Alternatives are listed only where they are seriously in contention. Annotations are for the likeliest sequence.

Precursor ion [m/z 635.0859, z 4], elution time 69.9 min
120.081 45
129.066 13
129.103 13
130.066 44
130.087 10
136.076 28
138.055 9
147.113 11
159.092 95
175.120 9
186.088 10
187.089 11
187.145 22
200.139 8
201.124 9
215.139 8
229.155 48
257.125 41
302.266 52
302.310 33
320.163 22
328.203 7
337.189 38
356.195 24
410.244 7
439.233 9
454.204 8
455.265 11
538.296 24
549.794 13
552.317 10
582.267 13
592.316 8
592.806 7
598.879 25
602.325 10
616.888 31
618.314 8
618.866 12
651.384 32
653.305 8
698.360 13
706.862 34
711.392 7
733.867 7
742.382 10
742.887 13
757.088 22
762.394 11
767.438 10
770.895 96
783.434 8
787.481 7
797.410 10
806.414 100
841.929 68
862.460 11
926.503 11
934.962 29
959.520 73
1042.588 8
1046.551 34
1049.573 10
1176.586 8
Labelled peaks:
y1	147.113
y2	337.189
y7	862.460
y8	959.520
y9	1046.551
y10^2+	592.316
y13^2+	706.862
y14^2+	742.382
y15^2+	770.895
y16^2+	806.414
y17^2+	841.929
y18^2+	934.962
b2	129.066
b3	257.125
b4	356.195
b5	455.265
b9	926.503
y1-H2O	129.103
y1-NH3	130.087
y2-NH3	320.163
y13-NH3^2+	698.360
y14-NH3^2+	733.867
y16-H2O^2+	797.410
b6-H2O	538.296
b7-H2O	651.384
GQ internal	186.088
TI-CO internal	187.145
VT internal	201.124
TI internal	215.139
imm W	159.092
y14^2+ M+1	742.887
Ranked matches:
* AGQVVTIWAAGAGATHSPPTDLVW(+3.99)K, probability 0.90
Elemental formula: C115H177N31O34 | Error: +2.8 ppm | Explained intensity: 62% | Bonds covered: 16 of 24 | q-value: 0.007 | Protein match: Prelamin-A/C (LMNA, P02545) | Taxon: Homo sapiens | Neutral mass: 2536.314 Da

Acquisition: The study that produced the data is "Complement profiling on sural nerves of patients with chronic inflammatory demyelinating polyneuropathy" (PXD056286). The origin of the sample is Homo sapiens. Sample details: material: sural nerve. Proteins were proteolysed with trypsin. Fragmentation by HCD; spectra measured on Q Exactive HF.